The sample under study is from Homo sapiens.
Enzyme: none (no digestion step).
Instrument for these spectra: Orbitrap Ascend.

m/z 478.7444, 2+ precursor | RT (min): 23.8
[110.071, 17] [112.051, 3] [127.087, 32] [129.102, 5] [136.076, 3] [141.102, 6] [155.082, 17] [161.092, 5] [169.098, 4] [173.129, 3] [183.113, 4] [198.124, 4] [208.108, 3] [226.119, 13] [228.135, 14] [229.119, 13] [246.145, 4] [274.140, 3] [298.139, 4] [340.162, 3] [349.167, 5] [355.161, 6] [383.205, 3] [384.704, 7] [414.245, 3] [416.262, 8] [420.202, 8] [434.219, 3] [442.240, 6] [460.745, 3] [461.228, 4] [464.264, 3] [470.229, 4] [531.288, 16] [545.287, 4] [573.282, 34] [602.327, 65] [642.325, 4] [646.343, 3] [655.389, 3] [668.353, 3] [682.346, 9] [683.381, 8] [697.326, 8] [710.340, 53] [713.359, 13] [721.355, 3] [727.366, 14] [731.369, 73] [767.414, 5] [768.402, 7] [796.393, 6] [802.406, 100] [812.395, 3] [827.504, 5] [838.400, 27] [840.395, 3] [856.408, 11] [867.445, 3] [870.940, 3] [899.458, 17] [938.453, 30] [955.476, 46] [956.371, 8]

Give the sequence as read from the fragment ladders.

Precursor m/z = 478.7444, charge = 2+, neutral mass = 955.474 Da.

For the y series, read from the C-terminus and start from water plus a proton (19.018):
y2 161.092: +142.074 = a mass that would fit A + A
y4 416.262: +255.170 = maybe R + V; order not shown
y5 531.288: +115.026 = D
y6 602.327: +71.039 = A
y7 731.369: +129.042 = E
y8 802.406: +71.037 = A
y9 899.458: +97.052 = P
Between the last y ion and the whole peptide (MH+): 57.02 = G

From the N-terminus, the b series, with one proton (1.007) as its origin:
b2 155.082: +154.075 = maybe G + P; order not shown
b3 226.119: +71.037 = A
b4 355.161: +129.042 = E
b ion 697.326: +342.165 = maybe R + W; order not shown
b ion 796.393: +99.067 = V
Whole peptide (MH+, less water) minus the last b ion: 142.08 = a mass that would fit A + A

Across the two ladders, b 697.326 to the complement of y 416.262: 156.10 = R

These steps get as far as GPAEADRV(142.074 Da), leaving the gaps open.

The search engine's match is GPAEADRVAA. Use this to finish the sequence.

Gap 142.074 -> AA (142.074)
Calculated mass 955.472 Da; observed 955.474 Da.

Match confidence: 99%
Ion assignments:
161.09,y2
416.26,y4
531.29,y5
602.33,y6
731.37,y7
802.41,y8
899.46,y9
155.08,b2
226.12,b3
355.16,b4
697.33,b7
349.17,b7^2
796.39,b8
434.22,b9^2
713.36,y7-H2O
208.11,b3-H2O
340.16,b7-H2O^2
127.09,a2
198.12,a3
768.40,a8
470.23,p-NH3^2
141.10,int PA-CO
169.10,int PA
298.14,int PAE
442.24,int ADRV